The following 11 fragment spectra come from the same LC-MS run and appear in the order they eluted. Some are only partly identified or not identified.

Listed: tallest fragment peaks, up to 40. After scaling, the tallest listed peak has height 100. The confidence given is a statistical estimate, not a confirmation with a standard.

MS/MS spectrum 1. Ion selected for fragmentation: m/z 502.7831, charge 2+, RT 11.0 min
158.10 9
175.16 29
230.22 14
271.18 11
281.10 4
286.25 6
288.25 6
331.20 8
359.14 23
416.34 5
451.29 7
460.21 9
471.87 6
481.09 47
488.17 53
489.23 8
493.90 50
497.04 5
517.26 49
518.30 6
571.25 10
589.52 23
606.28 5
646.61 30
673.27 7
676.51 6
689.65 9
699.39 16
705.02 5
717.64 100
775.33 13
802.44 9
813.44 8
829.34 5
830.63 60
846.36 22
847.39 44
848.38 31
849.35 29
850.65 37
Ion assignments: 175.16 is y1 +R, 288.25 is y2 +L, 359.14 is y3 +A, 488.17 is y4 +E, 517.26 is b3 +[+229.1629]-SAE, 646.61 is b4 +E, 717.64 is b5 +A, 830.63 is b6 +L, 158.10 is y1-NH3, 271.18 is y2-NH3, 699.39 is b5-H2O, 813.44 is b6-NH3, 802.44 is a6, 493.90 is p-H2O²⁺, 518.30 is b3+i
Possible sequences:
1) [+229.1629]-SAEEALR (0.65)

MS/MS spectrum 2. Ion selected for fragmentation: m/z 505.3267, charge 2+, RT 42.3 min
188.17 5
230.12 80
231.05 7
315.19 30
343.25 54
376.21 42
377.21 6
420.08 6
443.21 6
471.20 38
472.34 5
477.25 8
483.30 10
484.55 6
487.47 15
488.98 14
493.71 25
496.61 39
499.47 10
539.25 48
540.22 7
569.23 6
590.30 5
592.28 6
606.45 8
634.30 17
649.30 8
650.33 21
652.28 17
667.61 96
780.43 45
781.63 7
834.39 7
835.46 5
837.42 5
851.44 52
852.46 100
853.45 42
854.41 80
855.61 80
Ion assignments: -
Possible sequences: none found

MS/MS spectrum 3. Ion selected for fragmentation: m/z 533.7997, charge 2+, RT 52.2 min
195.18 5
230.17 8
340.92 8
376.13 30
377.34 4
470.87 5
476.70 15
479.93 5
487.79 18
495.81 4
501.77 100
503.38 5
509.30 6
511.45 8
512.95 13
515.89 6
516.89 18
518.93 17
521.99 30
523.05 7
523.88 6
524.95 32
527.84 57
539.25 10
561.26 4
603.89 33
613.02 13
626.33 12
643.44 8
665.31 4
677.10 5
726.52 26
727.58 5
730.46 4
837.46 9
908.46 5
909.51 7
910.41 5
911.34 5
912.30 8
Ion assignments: -
Possible sequences: none found

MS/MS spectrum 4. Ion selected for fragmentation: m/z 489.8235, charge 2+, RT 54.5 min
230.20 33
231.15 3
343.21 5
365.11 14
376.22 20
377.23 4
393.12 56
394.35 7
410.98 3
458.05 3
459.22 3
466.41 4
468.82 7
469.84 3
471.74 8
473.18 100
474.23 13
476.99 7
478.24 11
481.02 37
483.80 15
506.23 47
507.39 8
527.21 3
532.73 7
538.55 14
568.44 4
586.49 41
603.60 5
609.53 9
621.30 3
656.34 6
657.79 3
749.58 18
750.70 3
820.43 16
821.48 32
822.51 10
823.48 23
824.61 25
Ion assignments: -
Possible sequences: no confident match

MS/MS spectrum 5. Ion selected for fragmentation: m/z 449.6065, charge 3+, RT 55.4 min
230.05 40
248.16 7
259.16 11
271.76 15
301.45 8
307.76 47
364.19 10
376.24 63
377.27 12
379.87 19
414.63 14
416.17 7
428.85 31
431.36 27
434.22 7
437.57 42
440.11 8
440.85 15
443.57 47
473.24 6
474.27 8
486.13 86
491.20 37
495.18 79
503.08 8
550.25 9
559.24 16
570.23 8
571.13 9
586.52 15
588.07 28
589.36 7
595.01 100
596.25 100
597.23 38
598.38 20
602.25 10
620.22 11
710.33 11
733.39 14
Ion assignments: 376.24 is y1 +K[+229.1629], 491.20 is y2 +D, 620.22 is y3 +E, 733.39 is y4 +L, 503.08 is y6²⁺ +RD, 307.76 is b3²⁺ +[+229.1629]-IRD, 364.19 is b4²⁺ +L, 428.85 is b5²⁺ +E, 486.13 is b6²⁺ +D, 473.24 is y2-H2O, 474.27 is y2-NH3, 602.25 is y3-H2O, 443.57 is p-H2O³⁺, 377.27 is y1+i
Possible sequences:
1) [+229.1629]-IRDLEDK[+229.1629] (0.85)
Modified residues: a TMT 6/10/11-plex tag on the N-terminus and a TMT 6/10/11-plex tag on K7
Calculated monoisotopic mass: 1345.7971 Da
Share of listed intensity explained: 37%

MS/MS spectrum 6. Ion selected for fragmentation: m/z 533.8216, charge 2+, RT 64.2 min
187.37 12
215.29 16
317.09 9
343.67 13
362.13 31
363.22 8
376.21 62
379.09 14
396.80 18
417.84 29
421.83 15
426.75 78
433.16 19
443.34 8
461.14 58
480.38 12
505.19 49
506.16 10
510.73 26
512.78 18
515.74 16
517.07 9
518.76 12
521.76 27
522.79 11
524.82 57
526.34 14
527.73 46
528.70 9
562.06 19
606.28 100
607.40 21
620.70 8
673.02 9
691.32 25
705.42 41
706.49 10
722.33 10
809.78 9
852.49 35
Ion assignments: -
Possible sequences: no confident match

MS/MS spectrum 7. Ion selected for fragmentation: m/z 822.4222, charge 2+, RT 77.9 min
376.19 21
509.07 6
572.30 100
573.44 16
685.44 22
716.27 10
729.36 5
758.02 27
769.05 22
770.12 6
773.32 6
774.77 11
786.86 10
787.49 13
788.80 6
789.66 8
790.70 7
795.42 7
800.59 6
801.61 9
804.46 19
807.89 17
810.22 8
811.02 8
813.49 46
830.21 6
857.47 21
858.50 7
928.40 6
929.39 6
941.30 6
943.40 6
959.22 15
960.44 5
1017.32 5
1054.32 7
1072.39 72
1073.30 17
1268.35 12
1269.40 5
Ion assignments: 376.19 is y1 +K[+229.1629], 572.30 is y3 +PV, 685.44 is y4 +L, 800.59 is y5 +D, 857.47 is y6 +G, 928.40 is y7 +A, 729.36 is y12²⁺, 758.02 is y13²⁺ +G, 716.27 is b7, 959.22 is b10 +AGD, 1072.39 is b11 +L, 1268.35 is b13 +PV, 941.30 is b10-H2O, 1054.32 is b11-H2O, 813.49 is p-H2O²⁺, 573.44 is y3+i, 858.50 is y6+i, 1073.30 is b11+i, 1269.40 is b13+i
Possible sequences:
1) [+42.0106]-SGPSDETAGDLPVK[+229.1629] (0.98)
Modified residues: acetylation on the N-terminus and a TMT 6/10/11-plex tag on K14
Calculated monoisotopic mass: 1642.8253 Da
Share of listed intensity explained: 69%

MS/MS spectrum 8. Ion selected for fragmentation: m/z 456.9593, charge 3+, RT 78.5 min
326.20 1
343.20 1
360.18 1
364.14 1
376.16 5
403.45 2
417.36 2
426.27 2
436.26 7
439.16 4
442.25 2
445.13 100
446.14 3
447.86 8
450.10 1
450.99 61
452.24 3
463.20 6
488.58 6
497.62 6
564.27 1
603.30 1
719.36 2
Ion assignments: -
Possible sequences: unknown

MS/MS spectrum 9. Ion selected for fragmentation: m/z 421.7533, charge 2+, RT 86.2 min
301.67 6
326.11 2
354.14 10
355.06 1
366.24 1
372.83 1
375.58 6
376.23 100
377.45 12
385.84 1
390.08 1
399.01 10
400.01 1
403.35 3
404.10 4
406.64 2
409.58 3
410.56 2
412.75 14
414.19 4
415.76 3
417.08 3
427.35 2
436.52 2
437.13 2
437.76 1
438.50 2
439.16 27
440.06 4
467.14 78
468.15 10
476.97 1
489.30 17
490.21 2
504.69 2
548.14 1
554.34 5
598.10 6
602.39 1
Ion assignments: -
Possible sequences: unidentified

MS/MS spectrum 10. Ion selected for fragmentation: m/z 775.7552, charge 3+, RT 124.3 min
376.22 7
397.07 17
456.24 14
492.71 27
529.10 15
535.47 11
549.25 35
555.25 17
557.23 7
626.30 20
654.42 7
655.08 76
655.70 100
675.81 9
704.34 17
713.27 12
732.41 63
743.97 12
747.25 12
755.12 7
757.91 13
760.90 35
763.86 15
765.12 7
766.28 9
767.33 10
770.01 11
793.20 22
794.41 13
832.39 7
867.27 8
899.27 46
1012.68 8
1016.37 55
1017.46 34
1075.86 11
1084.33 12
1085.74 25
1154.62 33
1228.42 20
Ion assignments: -
Possible sequences: no confident match

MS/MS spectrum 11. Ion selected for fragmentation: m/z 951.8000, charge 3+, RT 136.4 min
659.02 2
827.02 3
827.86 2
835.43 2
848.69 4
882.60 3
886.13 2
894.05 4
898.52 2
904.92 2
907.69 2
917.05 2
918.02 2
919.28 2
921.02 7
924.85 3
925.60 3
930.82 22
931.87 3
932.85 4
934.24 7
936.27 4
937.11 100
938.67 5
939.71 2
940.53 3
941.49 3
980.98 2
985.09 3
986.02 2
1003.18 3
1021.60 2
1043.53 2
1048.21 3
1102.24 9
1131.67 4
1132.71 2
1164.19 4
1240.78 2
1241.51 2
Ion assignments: -
Possible sequences: no confident match

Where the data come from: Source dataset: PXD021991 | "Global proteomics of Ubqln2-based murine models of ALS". The study's record names Homo sapiens and Mus musculus. Conditions of this sample: material: hippocampus; tmt channels: Ubqln2 knockout and wild type littermates mixed; method: TMT10-plex SPS-MS3, Orbitrap Fusion; fraction: 4. Digestion was done with trypsin. Fragmentation | CID. Fragment masses are of low resolution, good to about 0.5 m/z.